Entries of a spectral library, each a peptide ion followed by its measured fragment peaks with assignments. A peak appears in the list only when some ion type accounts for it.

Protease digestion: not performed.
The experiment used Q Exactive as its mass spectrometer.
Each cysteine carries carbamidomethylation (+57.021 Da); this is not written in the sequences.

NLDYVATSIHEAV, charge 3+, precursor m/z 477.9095
peak 155.082 10 [int AT-H2O],
peak 173.092 4 [int AT],
peak 189.124 4 [y2],
peak 200.139 83 [a2],
peak 211.108 22 [b2-NH3],
peak 228.134 100 [b2],
peak 235.144 19 [int YV-CO],
peak 239.114 7 [int HE-CO],
peak 249.098 10 [int HE-H2O],
peak 251.103 68 [int DY-CO],
peak 263.140 6 [int YV],
peak 267.109 56 [int HE],
peak 279.098 41 [int DY],
peak 320.136 8 [int HEA-H2O],
peak 320.172 8 [int SIH-H2O],
peak 325.150 9 [b3-H2O],
peak 338.145 11 [int HEA],
peak 338.182 25 [int SIH],
peak 343.161 65 [b3],
peak 378.165 9 [int DYV],
peak 380.193 19 [int IHE],
peak 437.215 8 [y4-H2O],
peak 439.230 29 [int TSIH],
peak 451.230 8 [int IHEA],
peak 455.226 45 [y4],
peak 467.224 38 [int SIHE],
peak 506.225 52 [b4],
peak 568.310 11 [y5],
peak 605.296 7 [b5],
peak 655.340 24 [y6],
peak 756.388 25 [y7],
peak 809.419 33 [y8-H2O],
peak 827.427 9 [y8]
Chance of being right: 0.99

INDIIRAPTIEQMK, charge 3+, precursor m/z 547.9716
peak 141.103 10 [int AP-CO],
peak 147.113 36 [y1],
peak 169.097 7 [int AP],
peak 200.140 14 [a2],
peak 211.108 8 [b2-NH3],
peak 215.139 6 [int TI],
peak 228.135 31 [b2],
peak 230.077 12 [int ND],
peak 243.135 10 [int IE],
peak 278.154 15 [y2],
peak 343.162 29 [b3],
peak 388.202 8 [y3-H2O],
peak 389.185 30 [y3-NH3],
peak 535.255 26 [y4],
peak 537.290 12 [y9++],
peak 593.835 44 [y10++],
peak 650.378 10 [y11++],
peak 707.892 78 [y12++],
peak 756.401 16 [y13-NH3++],
peak 764.913 100 [y13++],
peak 846.443 14 [y7]
Chance of being right: 0.99

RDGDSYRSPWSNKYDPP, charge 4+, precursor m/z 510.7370
peak 156.077 17 [b3-H2O++],
peak 159.092 12 [Imm-W],
peak 213.123 100 [y2],
peak 272.135 18 [b2],
peak 425.694 49 [b7++],
peak 444.184 72 [b4],
peak 469.210 71 [b8++],
peak 521.236 13 [int NKYD],
peak 531.218 19 [b5],
peak 571.599 19 [b14+++],
peak 609.940 67 [b15+++],
peak 613.308 17 [int PWSNK],
peak 642.291 12 [b16+++],
peak 645.285 15 [b11-H2O++],
peak 654.293 23 [b11++],
peak 711.314 70 [b12++],
peak 775.362 36 [b13++],
peak 820.379 11 [y7],
peak 920.384 12 [b8-NH3]
Chance of being right: 0.99

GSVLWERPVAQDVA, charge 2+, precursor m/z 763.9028
peak 159.092 20 [Imm-W],
peak 187.108 29 [int SV],
peak 189.123 6 [y2],
peak 215.102 11 [int DV],
peak 226.118 100 [b3-H2O],
peak 244.093 7 [int QD],
peak 244.130 37 [b3],
peak 315.130 30 [int AQD],
peak 329.218 7 [a4],
peak 357.213 23 [b4],
peak 511.251 10 [int PVAQD],
peak 543.293 9 [b5],
peak 800.441 9 [a7],
peak 828.435 35 [b7],
peak 855.473 26 [y8],
peak 984.514 45 [y9],
peak 996.562 26 [a9],
peak 1024.557 30 [b9],
peak 1170.589 80 [y10],
peak 1223.654 26 [b11],
peak 1283.678 10 [y11],
peak 1338.683 95 [b12]
Chance of being right: 0.99